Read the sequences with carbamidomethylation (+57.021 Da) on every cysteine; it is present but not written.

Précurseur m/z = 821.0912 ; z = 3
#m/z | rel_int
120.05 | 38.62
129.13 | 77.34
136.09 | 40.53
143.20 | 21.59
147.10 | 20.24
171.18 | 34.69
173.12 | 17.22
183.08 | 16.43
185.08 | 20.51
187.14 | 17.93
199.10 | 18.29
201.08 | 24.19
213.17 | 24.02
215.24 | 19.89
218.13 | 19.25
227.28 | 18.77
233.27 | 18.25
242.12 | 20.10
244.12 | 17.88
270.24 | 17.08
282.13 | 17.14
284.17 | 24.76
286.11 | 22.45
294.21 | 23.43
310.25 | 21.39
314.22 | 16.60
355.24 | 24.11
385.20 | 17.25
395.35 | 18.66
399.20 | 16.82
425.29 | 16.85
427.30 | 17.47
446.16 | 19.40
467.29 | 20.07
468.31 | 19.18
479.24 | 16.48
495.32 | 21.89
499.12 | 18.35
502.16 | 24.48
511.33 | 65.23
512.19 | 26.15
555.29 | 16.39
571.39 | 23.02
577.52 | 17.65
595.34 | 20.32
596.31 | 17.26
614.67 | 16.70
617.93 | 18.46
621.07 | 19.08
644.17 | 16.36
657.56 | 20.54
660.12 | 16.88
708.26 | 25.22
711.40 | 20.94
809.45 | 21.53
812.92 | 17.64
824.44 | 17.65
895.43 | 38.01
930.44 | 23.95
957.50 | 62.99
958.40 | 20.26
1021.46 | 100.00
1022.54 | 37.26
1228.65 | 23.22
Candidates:
* LKPGEALSFIDGLVPDTLM(ox)DDAK (confident)
Modified residues: oxidation on M19 | Error: +2.4 ppm | Bond coverage: 8 of 22 | Protein match: Putative DNA-directed RNA polymerase beta subunit 5 (SPN3US_0241, G5DEY4) | Species: Salmonella phage | Order not fixed by the main ion series: L1-K2, P3-G12, L13-V14, P15-D16, M19-D21
Peaks accounted for:
1021.46	y9
129.13	y1-18
511.33	y9(2+)
120.05	imm. F
1022.54	y9 isotope
708.26	y6
201.08	y2-17
1228.65	b12
809.45	y7
595.34	y5
147.10	y1
242.12	b2
218.13	y2

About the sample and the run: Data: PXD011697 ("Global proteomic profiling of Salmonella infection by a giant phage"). Sampled organism(s): Salmonella phage SPN3US. Protein cleavage by trypsin. What were the spectra measured on? Orbitrap Fusion Lumos. Fragment m/z values are accurate only to about 0.5.